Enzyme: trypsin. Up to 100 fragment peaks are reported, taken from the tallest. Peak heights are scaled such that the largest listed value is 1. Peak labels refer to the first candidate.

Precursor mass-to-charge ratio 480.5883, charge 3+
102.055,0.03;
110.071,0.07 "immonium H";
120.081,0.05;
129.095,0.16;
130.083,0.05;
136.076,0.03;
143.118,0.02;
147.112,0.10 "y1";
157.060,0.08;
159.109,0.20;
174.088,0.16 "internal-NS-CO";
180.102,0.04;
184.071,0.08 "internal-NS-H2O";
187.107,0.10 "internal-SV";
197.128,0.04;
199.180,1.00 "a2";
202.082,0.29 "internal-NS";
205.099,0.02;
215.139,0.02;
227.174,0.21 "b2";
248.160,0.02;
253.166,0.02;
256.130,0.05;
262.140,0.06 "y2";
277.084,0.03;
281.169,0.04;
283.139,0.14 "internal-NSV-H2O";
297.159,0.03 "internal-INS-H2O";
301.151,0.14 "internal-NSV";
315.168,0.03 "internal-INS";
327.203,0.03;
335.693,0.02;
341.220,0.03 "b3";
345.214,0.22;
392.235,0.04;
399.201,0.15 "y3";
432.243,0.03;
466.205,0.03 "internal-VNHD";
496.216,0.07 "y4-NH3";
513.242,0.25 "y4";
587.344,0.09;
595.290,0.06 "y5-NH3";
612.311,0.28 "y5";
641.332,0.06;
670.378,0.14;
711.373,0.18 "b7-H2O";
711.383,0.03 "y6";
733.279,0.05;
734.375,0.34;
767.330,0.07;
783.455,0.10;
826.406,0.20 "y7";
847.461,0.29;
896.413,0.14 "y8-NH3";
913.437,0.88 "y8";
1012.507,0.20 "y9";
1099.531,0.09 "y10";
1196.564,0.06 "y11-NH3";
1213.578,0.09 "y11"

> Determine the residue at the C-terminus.
Lysine (K)

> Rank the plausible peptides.
LINSVSDVVNHDK (99%)
Probable second peptide in the scan: ILM(ox)ELPTK (2+, m/z 480.78): 248.160 [y2]; 345.214 [y3]; 587.344 [y5]; 734.375 [y6]; 847.461 [y7]